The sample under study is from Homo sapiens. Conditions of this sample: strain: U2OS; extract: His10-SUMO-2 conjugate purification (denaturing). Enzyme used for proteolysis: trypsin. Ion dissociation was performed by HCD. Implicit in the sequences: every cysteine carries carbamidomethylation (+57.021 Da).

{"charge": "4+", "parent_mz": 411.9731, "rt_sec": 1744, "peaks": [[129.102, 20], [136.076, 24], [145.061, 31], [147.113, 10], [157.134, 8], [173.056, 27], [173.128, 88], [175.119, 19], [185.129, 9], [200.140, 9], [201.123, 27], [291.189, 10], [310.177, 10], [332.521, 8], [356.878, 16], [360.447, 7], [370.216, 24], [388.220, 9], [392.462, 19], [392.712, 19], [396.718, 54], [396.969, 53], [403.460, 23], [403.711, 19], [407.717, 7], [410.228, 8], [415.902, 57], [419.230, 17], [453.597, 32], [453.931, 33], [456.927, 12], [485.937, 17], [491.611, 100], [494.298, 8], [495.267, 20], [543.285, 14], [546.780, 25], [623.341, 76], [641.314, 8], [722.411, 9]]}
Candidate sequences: {"(carb)-ENIHLREELHRR": 0.99}
Theoretical neutral mass: 1643.8604 Da; Precursor mass error: +1.7 ppm; Matched intensity: 35%; Bonds covered: 7 of 11; Species: Homo sapiens
Fragment matches:
145.06  a1
173.06  b1
175.12  y1
291.19  y4²⁺
332.52  y7³⁺
370.22  y8³⁺
407.72  precursor-NH3⁴⁺
415.90  y9³⁺
453.60  y10³⁺
453.93  y10³⁺ M+1
491.61  y11³⁺